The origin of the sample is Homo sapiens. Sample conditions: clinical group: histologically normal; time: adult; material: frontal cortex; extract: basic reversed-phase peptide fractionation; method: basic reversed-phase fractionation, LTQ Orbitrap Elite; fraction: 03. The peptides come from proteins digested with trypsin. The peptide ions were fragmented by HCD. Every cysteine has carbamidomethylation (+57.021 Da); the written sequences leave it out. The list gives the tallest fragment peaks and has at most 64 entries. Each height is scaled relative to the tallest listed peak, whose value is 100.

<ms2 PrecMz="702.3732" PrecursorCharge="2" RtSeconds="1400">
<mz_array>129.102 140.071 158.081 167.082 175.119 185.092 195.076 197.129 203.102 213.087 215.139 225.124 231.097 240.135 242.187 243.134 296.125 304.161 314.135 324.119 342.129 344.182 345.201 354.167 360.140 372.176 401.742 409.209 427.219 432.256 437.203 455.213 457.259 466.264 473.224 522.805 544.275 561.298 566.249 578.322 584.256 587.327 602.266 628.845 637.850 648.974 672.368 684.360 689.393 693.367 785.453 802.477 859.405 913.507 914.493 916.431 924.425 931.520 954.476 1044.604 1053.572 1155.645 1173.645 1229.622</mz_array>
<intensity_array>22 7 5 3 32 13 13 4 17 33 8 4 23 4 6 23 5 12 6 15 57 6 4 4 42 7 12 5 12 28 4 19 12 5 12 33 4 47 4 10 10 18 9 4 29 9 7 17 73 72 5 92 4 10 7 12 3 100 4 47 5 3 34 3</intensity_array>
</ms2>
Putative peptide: ETELELKEKER - near certain
Formula: C59H102N16O23
Calculated mass: 1402.7304 Da
Share of listed intensity explained: 85%
Bond coverage: 10 of 10
Protein's organism: Homo sapiens
Neutral mass: 1402.732 Da
Residues whose order the peaks leave open: none
Fragment ions: y1+ 175.119, y2+ 304.161, y3+ 432.256, y4+ 561.298, y5+ 689.393, y5++ 345.201, y6+ 802.477, y6++ 401.742, y7+ 931.520, y7++ 466.264, y8+ 1044.604, y8++ 522.805, y9+ 1173.645, y9++ 587.327, y10++ 637.850, b2+ 231.097, b3+ 360.140, b4+ 473.224, b5+ 602.266, b10+ 1229.622, y4-NH3+ 544.275, y5-NH3+ 672.368, y6-NH3+ 785.453, y7-H2O+ 913.507, y7-NH3+ 914.493, y7-H2O++ 457.259, y9-H2O+ 1155.645, y9-H2O++ 578.322, y10-H2O++ 628.845, b2-H2O+ 213.087, b3-H2O+ 342.129, b4-H2O+ 455.213, b5-H2O+ 584.256, b8-H2O+ 954.476, a2+ 203.102, p-H2O++ 693.367, int. EL-CO 215.139, int. EL-H2O 225.124, int. LK 242.187, int. EL 243.134, int. TEL 344.182, int. ELE-H2O 354.167, int. ELE 372.176